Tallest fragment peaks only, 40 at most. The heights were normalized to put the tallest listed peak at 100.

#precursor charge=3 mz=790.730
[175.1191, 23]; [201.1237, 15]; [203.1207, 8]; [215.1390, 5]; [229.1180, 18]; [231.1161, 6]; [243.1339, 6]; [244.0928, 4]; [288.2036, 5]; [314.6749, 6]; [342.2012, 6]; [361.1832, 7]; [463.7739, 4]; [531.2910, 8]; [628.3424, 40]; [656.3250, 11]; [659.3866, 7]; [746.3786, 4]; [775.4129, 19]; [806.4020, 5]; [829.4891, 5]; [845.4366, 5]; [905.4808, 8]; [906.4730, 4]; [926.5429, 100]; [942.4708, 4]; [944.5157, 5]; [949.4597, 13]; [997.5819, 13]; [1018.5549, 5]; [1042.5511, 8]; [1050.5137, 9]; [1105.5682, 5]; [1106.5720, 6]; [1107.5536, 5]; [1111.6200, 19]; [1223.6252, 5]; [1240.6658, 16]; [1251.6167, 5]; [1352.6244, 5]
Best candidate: KDLYANTVLSGGSTM(+57.02)FPGIADR
Match probability: 0.40
Observed mass: 2369.168 Da
Marked peaks:
- y6+, 628.3424
- y1+, 175.1191
- y7+, 775.4129
- y5+, 531.2910
- b8+, 905.4808
- y3+, 361.1832
- y6++, 314.6749
- b7+, 806.4020
- b9+, 1018.5549
- y13+, 1352.6244

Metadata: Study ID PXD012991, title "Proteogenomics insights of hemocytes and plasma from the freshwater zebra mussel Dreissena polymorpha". Taxonomy: Dreissena polymorpha. The digesting enzyme was trypsin. Note that the instrument was Q Exactive.